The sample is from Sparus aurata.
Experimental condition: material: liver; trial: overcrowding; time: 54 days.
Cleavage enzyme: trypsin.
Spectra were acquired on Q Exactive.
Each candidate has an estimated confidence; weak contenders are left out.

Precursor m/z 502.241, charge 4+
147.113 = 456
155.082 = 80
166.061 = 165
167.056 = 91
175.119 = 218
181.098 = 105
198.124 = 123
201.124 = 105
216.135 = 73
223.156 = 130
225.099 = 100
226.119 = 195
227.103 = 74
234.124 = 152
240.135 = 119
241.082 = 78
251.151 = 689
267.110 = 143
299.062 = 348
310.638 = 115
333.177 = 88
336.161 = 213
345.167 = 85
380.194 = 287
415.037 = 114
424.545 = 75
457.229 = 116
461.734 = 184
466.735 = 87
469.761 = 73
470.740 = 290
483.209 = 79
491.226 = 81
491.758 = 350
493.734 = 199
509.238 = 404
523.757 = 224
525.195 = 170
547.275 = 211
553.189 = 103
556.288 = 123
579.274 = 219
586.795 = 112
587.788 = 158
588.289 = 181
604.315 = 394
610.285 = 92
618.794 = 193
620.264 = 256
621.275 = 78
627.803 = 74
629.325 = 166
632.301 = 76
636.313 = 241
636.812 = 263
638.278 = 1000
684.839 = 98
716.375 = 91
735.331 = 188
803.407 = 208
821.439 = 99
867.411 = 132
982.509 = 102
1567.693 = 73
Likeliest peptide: LHEEEPPQNM(ox)RPGAAGEK
Match confidence: near certain, 99%
Mods: oxidation on M10
Formula: C83H132N26O30S
Theoretical neutral mass: 2004.9323 Da
Explained intensity: 62%
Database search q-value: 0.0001
Protein match: Eukaryotic translation initiation factor 2A (EIF2A, A0A671TG11)
Location: 199-216
Fragment ions: b5 (638.278), b2 (251.151), y1 (147.113), b4 (509.238), y12-CH4SO++ (604.315), y10-CH4SO++ (491.758), b3 (380.194), y12++ M+1 (636.812), b5-H2O (620.264), y12++ (636.313), y10++ (523.757), y11-NH3++ (579.274), int(PQ) (226.119), b6 (735.331), y11++ M+1 (588.289), int(HEEE) (525.195), y7 (629.325), y11++ (587.788), int(HE) (267.110), a2 (223.156), int(PQ-CO) (198.124), b5-H2O++ (310.638), y10-CH4SO (982.509), y13++ (684.839), a5 (610.285), y3 (333.177), y9++ (466.735), b4-H2O (491.226), int(PG) (155.082), y12+++ (424.545), y12-NH3++ (627.803), int(EP) (227.103)